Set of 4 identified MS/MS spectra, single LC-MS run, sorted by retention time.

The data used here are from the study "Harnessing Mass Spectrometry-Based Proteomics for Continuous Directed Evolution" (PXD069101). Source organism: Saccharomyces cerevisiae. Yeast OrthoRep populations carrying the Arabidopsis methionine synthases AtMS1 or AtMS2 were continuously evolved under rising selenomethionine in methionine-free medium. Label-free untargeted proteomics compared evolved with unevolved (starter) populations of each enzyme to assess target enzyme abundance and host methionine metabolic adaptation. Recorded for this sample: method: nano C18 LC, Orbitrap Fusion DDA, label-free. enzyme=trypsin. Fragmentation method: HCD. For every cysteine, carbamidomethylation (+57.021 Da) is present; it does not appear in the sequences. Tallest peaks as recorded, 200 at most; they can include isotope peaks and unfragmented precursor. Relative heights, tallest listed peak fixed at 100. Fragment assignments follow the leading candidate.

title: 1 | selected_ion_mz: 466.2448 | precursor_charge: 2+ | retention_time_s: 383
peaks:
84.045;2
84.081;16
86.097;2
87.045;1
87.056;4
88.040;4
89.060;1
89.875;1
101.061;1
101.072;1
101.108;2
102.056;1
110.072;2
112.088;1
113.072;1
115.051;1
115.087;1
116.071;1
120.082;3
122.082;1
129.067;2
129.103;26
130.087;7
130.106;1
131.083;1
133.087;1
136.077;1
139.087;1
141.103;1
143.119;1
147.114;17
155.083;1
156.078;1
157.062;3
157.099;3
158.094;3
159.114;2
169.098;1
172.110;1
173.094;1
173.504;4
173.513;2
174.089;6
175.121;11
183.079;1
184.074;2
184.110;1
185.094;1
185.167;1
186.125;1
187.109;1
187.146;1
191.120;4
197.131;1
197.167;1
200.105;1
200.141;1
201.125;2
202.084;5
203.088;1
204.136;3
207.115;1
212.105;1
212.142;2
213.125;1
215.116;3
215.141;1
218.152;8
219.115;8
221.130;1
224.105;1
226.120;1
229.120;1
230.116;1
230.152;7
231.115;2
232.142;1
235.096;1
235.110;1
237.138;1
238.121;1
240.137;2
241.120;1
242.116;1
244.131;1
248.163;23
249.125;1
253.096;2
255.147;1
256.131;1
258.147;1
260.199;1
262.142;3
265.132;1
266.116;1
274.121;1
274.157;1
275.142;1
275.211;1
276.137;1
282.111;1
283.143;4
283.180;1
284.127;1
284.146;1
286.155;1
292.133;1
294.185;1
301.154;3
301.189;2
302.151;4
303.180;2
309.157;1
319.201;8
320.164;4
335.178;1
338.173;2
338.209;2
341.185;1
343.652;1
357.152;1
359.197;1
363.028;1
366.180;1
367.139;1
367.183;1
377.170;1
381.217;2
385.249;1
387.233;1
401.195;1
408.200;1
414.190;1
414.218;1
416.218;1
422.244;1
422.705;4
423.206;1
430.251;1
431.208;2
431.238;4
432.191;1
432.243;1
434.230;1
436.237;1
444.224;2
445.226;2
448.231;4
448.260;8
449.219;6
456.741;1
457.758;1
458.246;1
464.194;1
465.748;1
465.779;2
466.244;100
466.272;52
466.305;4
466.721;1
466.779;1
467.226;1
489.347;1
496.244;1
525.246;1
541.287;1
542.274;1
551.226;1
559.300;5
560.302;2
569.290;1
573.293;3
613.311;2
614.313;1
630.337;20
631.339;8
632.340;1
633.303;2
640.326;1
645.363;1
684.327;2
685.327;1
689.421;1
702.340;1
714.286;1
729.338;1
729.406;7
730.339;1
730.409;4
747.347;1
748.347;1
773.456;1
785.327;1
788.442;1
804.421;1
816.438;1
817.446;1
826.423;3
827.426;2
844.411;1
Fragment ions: [(175.121, "y1"), (303.180, "y2"), (431.238, "y3"), (559.300, "y4"), (630.337, "y5"), (729.406, "y6"), (816.438, "y7"), (202.084, "b2"), (301.154, "b3"), (158.094, "y1-17"), (286.155, "y2-17"), (414.218, "y3-17"), (541.287, "y4-18"), (542.274, "y4-17"), (613.311, "y5-17"), (184.074, "b2-18"), (283.143, "b3-18"), (284.127, "b3-17"), (87.056, "a1"), (174.089, "a2"), (456.741, "parent-18^2+"), (465.748, "parent^2+"), (240.137, "internal SVA-18"), (258.147, "internal SVA"), (84.045, "imm Q-17"), (101.072, "imm Q"), (112.088, "imm R-17"), (203.088, "b2 isotope"), (284.146, "b3-18 isotope"), (432.243, "y3 isotope"), (560.302, "y4 isotope"), (614.313, "y5-17 isotope"), (631.339, "y5 isotope"), (632.340, "y5 2nd isotope"), (730.409, "y6 isotope"), (817.446, "y7 isotope")]
Top hit: NSVAQQQR isolated at M+1
Chance of being right: 90%
Calculated monoisotopic mass: 929.4679 Da | Explained intensity: 19% | Precursor neutral mass: 930.475 Da (M+1 peak)

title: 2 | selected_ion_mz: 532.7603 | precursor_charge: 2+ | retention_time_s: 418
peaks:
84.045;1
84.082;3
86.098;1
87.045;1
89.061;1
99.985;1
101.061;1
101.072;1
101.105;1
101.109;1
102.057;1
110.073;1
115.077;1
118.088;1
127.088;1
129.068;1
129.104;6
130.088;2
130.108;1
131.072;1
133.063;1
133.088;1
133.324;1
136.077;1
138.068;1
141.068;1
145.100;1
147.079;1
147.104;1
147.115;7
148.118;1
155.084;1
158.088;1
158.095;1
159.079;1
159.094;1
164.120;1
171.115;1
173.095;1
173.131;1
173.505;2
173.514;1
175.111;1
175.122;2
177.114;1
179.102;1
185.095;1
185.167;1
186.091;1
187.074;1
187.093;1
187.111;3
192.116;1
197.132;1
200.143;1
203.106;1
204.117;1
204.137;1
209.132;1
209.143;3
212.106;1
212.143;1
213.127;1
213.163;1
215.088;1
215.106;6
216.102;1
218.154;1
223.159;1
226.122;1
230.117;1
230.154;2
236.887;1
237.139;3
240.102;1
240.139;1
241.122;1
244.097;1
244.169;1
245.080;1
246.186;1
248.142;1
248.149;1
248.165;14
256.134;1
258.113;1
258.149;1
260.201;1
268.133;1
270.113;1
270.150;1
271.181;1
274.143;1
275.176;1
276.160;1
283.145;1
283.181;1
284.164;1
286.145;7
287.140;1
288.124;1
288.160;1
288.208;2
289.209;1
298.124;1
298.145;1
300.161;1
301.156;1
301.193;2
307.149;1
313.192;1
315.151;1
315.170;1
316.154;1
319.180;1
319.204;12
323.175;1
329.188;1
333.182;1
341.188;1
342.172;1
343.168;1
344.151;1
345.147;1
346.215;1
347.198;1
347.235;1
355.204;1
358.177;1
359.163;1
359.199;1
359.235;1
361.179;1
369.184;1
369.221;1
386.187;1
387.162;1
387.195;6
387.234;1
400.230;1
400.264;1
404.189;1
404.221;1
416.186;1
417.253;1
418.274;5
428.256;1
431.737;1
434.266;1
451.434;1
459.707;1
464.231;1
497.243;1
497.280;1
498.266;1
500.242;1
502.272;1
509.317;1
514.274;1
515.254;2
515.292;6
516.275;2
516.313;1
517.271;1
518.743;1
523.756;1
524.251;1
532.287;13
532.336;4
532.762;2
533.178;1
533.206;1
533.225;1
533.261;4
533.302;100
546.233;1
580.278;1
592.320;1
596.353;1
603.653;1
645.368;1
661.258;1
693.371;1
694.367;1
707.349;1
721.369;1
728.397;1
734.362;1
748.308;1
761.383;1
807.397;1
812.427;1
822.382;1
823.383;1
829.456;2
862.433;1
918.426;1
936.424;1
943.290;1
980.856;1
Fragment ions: [(147.115, "y1"), (218.154, "y2"), (592.320, "y6"), (707.349, "y7"), (822.382, "y8"), (936.424, "y9"), (358.177, "b3"), (459.707, "b9^2+"), (130.088, "y1-17"), (517.271, "y5-18"), (226.122, "b2-17"), (101.109, "a1"), (523.756, "parent-18^2+"), (524.251, "parent-17^2+"), (84.082, "imm K-17"), (148.118, "y1 isotope"), (823.383, "y8 isotope")]
Top hit: KNDDGSMVAK
Chance of being right: 90%
Calculated monoisotopic mass: 1063.4968 Da | Explained intensity: 6% | Precursor neutral mass: 1063.506 Da

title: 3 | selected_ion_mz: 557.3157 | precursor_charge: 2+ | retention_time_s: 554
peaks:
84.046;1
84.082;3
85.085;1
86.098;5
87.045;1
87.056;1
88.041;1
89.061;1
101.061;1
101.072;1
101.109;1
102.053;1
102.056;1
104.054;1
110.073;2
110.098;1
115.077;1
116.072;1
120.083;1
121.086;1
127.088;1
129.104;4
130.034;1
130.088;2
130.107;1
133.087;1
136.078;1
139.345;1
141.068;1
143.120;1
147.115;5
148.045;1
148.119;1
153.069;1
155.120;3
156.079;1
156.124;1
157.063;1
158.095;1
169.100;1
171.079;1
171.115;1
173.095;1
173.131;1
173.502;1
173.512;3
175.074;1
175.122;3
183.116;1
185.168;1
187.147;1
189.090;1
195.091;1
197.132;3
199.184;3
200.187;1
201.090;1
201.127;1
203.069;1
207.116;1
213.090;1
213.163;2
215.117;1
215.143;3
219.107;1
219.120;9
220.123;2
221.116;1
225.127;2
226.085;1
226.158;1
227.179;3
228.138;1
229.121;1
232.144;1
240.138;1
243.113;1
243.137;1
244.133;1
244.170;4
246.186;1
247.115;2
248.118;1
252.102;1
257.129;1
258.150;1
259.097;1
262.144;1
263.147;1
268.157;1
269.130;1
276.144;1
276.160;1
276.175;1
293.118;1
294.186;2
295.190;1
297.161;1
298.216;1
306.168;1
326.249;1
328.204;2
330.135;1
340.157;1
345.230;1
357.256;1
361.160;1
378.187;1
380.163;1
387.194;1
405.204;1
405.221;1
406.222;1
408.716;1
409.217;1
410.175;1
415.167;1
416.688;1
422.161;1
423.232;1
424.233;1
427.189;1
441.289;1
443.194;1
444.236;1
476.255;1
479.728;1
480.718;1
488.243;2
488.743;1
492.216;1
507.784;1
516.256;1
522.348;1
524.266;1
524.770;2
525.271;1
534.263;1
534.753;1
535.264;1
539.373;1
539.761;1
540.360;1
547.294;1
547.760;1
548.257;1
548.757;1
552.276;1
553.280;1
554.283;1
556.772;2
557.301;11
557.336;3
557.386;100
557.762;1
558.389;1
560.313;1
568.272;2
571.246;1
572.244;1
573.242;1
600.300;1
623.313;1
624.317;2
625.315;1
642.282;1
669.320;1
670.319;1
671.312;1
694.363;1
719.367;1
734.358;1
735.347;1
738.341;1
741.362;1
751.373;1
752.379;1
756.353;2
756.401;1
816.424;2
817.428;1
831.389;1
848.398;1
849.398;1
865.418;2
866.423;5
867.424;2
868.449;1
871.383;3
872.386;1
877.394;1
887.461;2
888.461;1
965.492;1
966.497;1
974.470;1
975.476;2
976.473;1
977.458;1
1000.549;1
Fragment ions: [(147.115, "y1"), (246.186, "y2"), (719.367, "y6"), (816.424, "y7"), (408.716, "y7^2+"), (887.461, "y8"), (444.236, "y8^2+"), (1000.549, "y9"), (227.179, "b2"), (298.216, "b3"), (868.449, "b8"), (129.104, "y1-18"), (130.088, "y1-17"), (199.184, "a2"), (84.082, "imm K-17"), (86.098, "imm L/I"), (88.041, "imm D"), (101.109, "imm K"), (85.085, "imm K-17 isotope"), (130.107, "y1-18 isotope"), (148.119, "y1 isotope"), (200.187, "a2 isotope"), (409.217, "y7^2+ isotope"), (817.428, "y7 isotope"), (888.461, "y8 isotope")]
Top hit: LLAPDDKDVK
Chance of being right: 99%
Calculated monoisotopic mass: 1112.6077 Da | Explained intensity: 13% | Precursor neutral mass: 1112.617 Da

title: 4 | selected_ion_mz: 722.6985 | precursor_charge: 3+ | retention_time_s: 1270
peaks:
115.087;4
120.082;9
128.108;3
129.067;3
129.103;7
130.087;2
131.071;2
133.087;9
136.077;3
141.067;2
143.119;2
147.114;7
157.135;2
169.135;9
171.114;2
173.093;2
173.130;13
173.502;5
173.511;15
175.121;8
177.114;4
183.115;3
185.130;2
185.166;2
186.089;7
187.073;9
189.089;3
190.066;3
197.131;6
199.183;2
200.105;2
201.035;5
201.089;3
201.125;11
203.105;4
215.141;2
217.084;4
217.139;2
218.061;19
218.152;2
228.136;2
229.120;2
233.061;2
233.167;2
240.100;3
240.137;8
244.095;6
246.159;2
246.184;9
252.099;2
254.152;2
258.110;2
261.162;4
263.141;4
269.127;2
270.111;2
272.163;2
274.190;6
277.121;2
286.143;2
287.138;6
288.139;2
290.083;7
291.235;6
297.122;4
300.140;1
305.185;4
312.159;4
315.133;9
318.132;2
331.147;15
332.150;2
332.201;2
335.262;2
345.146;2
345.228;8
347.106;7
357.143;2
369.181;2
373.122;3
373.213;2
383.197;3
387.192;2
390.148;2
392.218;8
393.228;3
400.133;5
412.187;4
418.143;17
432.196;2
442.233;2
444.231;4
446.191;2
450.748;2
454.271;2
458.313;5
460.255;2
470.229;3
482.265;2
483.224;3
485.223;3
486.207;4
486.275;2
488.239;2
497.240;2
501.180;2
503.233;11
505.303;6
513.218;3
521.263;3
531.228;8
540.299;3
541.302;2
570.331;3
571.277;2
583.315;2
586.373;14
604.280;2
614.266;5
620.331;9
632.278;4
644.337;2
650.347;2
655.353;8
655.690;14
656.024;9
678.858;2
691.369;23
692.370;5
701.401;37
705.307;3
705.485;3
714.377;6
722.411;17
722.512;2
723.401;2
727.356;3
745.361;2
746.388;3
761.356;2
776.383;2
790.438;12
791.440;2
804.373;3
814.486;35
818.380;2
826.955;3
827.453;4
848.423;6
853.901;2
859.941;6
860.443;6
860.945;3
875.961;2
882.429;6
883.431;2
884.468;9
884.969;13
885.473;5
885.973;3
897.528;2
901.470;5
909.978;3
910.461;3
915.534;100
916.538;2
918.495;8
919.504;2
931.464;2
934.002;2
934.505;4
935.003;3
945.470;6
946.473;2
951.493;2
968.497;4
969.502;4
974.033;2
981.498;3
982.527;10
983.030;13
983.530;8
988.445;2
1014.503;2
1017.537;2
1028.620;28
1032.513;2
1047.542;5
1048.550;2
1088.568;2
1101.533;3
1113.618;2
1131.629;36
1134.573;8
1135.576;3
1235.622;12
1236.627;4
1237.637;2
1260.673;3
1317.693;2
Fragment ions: [(147.114, "y1"), (218.152, "y2"), (305.185, "y3"), (392.218, "y4"), (505.303, "y5"), (620.331, "y6"), (691.369, "y7"), (790.438, "y8"), (918.495, "y9"), (1047.542, "y10"), (1134.573, "y11"), (1235.622, "y12"), (650.347, "y19^3+"), (218.061, "b2"), (331.147, "b3"), (444.231, "b4"), (761.356, "b7"), (818.380, "b8"), (931.464, "b9"), (1032.513, "b10"), (129.103, "y1-18"), (130.087, "y1-17"), (201.125, "y2-17"), (901.470, "y9-17"), (450.748, "y9-18^2+"), (1014.503, "b10-18"), (1101.533, "b11-18"), (190.066, "a2"), (332.150, "b3 isotope"), (692.370, "y7 isotope"), (791.440, "y8 isotope"), (919.504, "y9 isotope"), (1048.550, "y10 isotope"), (1135.576, "y11 isotope"), (1236.627, "y12 isotope"), (1237.637, "y12 2nd isotope")]
Top hit: GCIISETGITSEQVADISSAK
Chance of being right: 99%
Calculated monoisotopic mass: 2165.0522 Da | Explained intensity: 19% | Precursor neutral mass: 2165.074 Da